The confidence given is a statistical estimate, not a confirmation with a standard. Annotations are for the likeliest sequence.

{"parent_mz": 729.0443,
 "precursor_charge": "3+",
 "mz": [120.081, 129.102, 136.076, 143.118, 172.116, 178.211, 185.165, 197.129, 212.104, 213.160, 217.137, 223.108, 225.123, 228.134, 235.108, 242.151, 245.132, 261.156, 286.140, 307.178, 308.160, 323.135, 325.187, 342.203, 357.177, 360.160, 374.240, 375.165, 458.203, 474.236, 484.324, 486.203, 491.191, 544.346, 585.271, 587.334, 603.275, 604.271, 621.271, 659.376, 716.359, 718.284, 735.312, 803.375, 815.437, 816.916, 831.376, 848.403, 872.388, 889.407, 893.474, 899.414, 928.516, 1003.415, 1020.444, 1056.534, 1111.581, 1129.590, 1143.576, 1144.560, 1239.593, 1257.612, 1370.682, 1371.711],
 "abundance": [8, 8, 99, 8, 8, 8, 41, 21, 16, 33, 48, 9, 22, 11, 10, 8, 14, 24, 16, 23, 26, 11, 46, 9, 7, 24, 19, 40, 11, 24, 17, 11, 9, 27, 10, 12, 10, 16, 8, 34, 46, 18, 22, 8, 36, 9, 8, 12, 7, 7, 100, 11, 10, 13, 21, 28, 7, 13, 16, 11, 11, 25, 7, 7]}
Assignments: 261.16 y2 +NK, 374.24 y3 +L, 544.35 y5 +GL, 659.38 y6 +D, 893.47 y8 +YA, 1056.53 y9 +Y, 1143.58 y10 +S, 1257.61 y11 +N, 1370.68 y12 +L, 816.92 y14^2+ +YV, 213.16 b2 +LV, 342.20 b3 +E, 716.36 b6 +PNY, 815.44 b7 +V, 928.52 b8 +L, 1129.59 b10 +NS, 129.10 y1-H2O, 1239.59 y11-H2O, 1111.58 b10-H2O, 185.17 a2, 212.10 internal-PN, 228.13 internal-LN, 235.11 internal-YA, 286.14 internal-DGL, 357.18 internal-ADGL, 375.17 internal-PNY, 474.24 internal-PNYV, 136.08 immonium Y
Best hit: LVEPNYVLNSYYADGLLNK 0.99
Modifications: none
Monoisotopic mass: 2184.1103 Da
Error: +0.4 ppm
Bond coverage: 13 of 18
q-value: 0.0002
From protein: Uncharacterized protein LOC113494759 (LOC113494759, A0A7E5VL37)
Order not fixed by the main ion series: L1-V2, P4-N5, Y12-A13, G15-L16, N18-K19

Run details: The study's record names Spodoptera frugiperda and Trichoplusia ni. The sample: strain: High Five; material: cells; extract: tryptic peptides, high pH reversed-phase prefractionated; method: MaxQuant Andromeda peak list, HCD FTMS. Protease for the digest: trypsin. These are deconvoluted peaks, so an ion of higher charge, the precursor included, can appear at its 1+ m/z.